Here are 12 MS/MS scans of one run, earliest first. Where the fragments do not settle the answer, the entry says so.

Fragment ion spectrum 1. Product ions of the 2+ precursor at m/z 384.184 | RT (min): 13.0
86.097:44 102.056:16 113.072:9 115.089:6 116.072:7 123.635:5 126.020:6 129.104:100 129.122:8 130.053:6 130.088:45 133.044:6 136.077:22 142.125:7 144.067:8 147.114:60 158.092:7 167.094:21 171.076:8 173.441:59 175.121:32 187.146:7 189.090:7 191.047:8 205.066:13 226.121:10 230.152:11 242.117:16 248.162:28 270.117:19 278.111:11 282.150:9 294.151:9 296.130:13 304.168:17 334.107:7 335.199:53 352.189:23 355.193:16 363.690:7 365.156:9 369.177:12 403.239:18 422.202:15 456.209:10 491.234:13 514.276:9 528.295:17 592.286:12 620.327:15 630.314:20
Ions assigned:
147.114	y1 +K
248.162	y2 +T
335.199	y3 +S
620.327	y6 +GEV
205.066	b2 +M(+15.99)G
334.107	b3 +E
129.104	y1-H2O
130.088	y1-NH3
230.152	y2-H2O
352.189	precursor-CH4SO^2
102.056	E immonium
Suggested sequence: M(+15.99)GEVSTK (prob. 90%)
Modified residues: oxidation on M1
Order not fixed by the main ion series: none

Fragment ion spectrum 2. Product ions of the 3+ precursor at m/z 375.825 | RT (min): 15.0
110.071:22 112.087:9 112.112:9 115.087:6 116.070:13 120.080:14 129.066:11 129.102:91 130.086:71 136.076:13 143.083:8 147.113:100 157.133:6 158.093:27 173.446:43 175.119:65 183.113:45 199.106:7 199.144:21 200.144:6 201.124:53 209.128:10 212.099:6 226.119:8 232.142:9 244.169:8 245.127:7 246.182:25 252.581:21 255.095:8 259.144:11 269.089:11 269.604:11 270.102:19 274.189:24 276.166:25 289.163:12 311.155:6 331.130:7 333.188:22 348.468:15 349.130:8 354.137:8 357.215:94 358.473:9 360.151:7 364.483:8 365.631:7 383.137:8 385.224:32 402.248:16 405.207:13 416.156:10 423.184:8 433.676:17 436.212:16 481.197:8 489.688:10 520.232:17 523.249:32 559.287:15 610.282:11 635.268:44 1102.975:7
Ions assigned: none
Suggested sequence: unidentified

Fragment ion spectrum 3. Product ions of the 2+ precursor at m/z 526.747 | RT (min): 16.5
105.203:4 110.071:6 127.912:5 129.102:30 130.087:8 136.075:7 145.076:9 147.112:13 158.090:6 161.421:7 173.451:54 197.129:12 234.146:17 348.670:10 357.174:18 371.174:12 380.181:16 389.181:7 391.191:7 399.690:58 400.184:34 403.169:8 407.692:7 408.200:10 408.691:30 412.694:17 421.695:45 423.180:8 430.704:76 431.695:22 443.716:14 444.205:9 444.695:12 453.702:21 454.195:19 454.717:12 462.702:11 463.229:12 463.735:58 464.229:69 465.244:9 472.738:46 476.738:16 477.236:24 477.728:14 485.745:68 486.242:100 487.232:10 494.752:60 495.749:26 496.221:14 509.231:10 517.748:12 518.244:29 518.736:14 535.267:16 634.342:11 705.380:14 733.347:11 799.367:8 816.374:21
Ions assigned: none
Suggested sequence: unknown

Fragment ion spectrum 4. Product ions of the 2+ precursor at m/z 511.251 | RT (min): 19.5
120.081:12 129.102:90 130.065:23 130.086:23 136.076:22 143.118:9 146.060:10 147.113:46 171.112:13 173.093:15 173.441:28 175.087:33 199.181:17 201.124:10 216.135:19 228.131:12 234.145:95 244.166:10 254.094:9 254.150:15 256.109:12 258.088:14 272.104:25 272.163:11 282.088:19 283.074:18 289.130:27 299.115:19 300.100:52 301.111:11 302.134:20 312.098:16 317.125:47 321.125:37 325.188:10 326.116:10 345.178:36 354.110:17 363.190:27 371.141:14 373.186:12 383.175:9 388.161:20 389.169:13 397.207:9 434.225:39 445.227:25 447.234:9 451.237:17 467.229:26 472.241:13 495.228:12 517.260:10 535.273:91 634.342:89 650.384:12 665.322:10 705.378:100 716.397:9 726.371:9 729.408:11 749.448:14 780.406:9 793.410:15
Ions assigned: none
Suggested sequence: no peptide assigned

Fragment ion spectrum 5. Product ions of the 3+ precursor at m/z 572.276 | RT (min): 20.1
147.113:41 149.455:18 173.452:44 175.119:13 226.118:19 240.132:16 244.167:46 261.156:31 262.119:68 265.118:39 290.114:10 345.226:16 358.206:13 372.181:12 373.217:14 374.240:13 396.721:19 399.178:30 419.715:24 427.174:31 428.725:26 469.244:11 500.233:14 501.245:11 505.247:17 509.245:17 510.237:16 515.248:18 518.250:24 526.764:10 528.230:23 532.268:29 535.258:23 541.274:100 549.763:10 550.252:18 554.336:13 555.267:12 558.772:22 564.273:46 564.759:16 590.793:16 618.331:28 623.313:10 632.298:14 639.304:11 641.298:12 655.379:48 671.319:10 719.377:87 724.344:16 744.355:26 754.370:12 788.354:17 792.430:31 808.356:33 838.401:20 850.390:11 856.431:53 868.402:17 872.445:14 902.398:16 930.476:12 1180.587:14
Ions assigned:
147.113	y1 +K
261.156	y2 +N
374.240	y3 +I
808.356	y7
1180.587	y10 +PFK
590.793	y10^2
535.258	b4
632.298	b5 +P
744.355	y7-CH4SO
872.445	y8-CH4SO
639.304	y11-NH3^2
265.118	a2
Suggested sequence: YEKNPFKGDM(+15.99)DINK (prob. 60%); alternatively none of these (prob. 40%)

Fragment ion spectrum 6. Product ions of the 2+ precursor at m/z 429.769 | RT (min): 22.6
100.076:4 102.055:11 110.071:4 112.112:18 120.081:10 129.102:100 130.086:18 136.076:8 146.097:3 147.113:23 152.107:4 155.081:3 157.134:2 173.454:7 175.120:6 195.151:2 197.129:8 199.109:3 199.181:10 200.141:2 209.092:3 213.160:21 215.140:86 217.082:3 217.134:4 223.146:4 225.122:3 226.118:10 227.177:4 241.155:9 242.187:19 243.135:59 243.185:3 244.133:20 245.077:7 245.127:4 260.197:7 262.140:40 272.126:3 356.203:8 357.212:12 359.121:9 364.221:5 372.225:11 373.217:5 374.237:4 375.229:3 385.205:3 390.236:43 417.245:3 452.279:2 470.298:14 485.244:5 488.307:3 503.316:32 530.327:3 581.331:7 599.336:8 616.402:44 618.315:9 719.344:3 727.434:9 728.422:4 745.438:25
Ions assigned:
147.113	y1 +K
262.140	y2 +D
390.236	y3 +K
503.316	y4 +L
616.402	y5 +L
745.438	y6 +E
243.135	b2 +LE
129.102	y1-H2O
130.086	y1-NH3
244.133	y2-H2O
372.225	y3-H2O
727.434	y6-H2O
728.422	y6-NH3
364.221	y6-H2O^2
225.122	b2-H2O
215.140	a2
199.181	int LL-CO
227.177	int LL
242.187	int LK
357.212	int LKD
470.298	int LLKD
102.055	E immonium
Suggested sequence: LELLKDK (prob. 90%)
Modified residues: none
Order not fixed by the main ion series: none

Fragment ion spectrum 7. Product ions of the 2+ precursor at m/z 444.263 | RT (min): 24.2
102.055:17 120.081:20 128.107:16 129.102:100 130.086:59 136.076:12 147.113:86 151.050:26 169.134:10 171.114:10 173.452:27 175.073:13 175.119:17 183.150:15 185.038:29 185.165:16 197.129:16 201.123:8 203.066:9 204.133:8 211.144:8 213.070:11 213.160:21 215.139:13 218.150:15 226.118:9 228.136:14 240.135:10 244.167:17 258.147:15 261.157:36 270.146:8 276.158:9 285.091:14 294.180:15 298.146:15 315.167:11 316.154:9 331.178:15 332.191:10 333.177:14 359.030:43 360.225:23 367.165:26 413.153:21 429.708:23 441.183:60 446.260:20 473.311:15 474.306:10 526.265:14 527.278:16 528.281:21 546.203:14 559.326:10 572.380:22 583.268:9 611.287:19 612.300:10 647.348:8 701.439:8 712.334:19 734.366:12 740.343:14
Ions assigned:
147.113	y1 +K
261.157	y2 +N
360.225	y3 +V
473.311	y4 +I
572.380	y5 +V
203.066	b2 +DS
316.154	b3 +I
129.102	y1-H2O
130.086	y1-NH3
298.146	b3-H2O
175.073	a2
Suggested sequence: DSIVIVNK (prob. 90%)
Modified residues: none
Order not fixed by the main ion series: D1-S2

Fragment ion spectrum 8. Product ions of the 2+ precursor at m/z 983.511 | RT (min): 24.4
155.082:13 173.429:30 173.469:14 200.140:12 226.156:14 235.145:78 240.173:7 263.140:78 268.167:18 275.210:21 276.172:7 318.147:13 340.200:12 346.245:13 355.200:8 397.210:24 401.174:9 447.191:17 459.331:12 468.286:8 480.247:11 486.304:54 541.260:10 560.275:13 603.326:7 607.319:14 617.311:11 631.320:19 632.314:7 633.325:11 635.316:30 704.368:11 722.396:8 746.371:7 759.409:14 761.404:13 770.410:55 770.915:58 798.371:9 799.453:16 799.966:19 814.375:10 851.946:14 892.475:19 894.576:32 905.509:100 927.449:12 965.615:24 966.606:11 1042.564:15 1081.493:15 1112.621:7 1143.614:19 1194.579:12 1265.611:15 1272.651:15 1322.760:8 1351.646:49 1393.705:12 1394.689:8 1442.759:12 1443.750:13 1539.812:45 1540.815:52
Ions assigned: none
Suggested sequence: unknown
Seems to contain ions of: VYYPGLETHPGYEIAKK (2+), giving b2 263.140, y2 275.210, y3 346.245, y4 459.331, y8 905.509, y9 1042.564, y10 1143.614, y11 1272.651, y13 1442.759, y14 1539.812

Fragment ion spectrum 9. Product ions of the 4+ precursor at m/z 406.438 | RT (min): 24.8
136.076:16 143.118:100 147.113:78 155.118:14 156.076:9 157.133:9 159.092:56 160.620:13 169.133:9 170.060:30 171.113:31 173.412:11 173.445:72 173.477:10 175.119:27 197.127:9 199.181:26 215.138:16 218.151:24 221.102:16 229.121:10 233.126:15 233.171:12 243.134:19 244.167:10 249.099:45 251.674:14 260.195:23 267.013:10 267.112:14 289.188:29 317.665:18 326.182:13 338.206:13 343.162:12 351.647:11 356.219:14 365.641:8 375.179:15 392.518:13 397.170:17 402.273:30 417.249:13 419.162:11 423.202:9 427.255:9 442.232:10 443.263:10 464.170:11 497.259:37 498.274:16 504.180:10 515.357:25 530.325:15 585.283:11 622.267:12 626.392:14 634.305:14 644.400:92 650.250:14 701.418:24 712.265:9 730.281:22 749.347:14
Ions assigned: none
Suggested sequence: no reliable match

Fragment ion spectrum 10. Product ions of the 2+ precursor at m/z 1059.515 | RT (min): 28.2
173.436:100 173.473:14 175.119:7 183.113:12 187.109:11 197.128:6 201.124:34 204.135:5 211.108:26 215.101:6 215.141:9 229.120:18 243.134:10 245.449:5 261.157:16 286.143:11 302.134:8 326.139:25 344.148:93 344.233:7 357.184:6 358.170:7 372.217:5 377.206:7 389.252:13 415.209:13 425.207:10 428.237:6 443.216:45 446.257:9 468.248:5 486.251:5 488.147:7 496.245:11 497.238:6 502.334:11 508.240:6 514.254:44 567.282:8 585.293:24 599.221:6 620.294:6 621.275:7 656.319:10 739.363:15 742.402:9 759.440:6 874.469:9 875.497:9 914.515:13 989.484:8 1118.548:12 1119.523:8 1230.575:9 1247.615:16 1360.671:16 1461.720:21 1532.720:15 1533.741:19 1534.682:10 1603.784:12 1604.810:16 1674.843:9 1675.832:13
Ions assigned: none
Suggested sequence: not identified

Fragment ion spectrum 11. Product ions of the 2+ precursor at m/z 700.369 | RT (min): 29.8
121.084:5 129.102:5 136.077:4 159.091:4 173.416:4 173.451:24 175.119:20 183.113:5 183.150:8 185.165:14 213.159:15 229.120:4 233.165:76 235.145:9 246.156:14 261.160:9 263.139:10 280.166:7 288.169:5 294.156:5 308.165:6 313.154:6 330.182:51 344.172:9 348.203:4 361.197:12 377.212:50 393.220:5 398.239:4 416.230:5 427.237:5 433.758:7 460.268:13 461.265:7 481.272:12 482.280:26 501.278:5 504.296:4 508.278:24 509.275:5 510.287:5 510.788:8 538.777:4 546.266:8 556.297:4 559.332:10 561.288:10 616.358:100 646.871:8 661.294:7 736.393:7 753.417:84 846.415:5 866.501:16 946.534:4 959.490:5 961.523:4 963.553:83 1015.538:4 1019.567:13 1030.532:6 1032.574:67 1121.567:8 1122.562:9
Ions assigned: none
Suggested sequence: unidentified

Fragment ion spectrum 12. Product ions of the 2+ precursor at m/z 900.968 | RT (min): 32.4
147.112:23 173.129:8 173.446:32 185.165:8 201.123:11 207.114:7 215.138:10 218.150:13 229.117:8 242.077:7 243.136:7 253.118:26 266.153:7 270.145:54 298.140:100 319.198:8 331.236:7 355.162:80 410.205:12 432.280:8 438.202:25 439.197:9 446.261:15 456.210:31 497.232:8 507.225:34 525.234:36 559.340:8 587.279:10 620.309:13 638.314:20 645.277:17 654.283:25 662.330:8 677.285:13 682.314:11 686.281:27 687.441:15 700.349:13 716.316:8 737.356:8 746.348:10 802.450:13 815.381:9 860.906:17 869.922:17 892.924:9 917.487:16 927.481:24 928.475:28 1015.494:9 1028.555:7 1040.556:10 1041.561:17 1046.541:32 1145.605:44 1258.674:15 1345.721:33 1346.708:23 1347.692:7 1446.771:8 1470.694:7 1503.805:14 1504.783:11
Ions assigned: none
Suggested sequence: not identified

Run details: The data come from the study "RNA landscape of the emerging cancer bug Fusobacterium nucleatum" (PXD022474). This sample is of Fusobacterium nucleatum subsp. nucleatum ATCC 23726 origin. Experimental condition: strain: ATCC 23726. The peptides result from digestion with trypsin. Acquired on Orbitrap Fusion with HCD.